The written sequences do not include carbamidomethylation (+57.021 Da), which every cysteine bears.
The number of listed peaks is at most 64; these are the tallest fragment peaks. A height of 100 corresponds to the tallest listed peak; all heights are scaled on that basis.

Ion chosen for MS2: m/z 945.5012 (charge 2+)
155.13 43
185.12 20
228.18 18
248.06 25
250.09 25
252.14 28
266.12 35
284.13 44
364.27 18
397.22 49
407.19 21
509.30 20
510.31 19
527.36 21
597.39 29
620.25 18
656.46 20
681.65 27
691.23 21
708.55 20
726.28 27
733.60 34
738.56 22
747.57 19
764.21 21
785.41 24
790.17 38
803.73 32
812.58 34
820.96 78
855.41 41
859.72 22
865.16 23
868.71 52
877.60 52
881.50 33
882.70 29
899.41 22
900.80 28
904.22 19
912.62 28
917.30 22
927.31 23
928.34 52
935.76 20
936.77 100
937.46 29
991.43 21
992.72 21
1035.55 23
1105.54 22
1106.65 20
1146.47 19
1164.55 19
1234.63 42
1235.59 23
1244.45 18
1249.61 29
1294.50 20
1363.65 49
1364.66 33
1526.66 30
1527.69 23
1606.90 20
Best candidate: K(+8.01)LNYEENK(+8.01)EESLLEK(+8.01)
Confidence in the match: almost certain, 99%
Calculated mass: 1888.9844 Da; Precursor mass error: +1.8 ppm; Share of listed intensity explained: 54%; Bonds covered: 13 of 14; Protein match: Structural maintenance of chromosomes protein 2 (SMC2, O95347); Taxon: Homo sapiens; Precursor neutral mass: 1888.988 Da; Residues whose order the peaks leave open: S11-L12
Interpreted peaks:
155.13 y_1
250.09 b_2
266.12 y_2-H2O
284.13 y_2
364.27 b_3
397.22 y_3
509.30 b_4-H2O
527.36 b_4
597.39 y_5
656.46 b_5
726.28 y_6
747.57 b_12++
785.41 b_6
820.96 y_13++
855.41 y_7
877.60 y_14++
899.41 b_7
936.77 p-H2O++
991.43 y_8
1035.55 b_8
1105.54 y_9
1106.65 y_9 isotope
1146.47 b_9-H2O
1164.55 b_9
1234.63 y_10
1235.59 y_10 isotope
1363.65 y_11
1364.66 y_11 isotope
1526.66 y_12
1527.69 y_12 isotope
1606.90 b_13

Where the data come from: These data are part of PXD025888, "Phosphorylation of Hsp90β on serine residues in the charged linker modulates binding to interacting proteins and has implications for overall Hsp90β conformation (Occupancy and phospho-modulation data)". The sample was taken from Homo sapiens. The instrument was Orbitrap Fusion. Fragment m/z values are accurate only to about 0.5.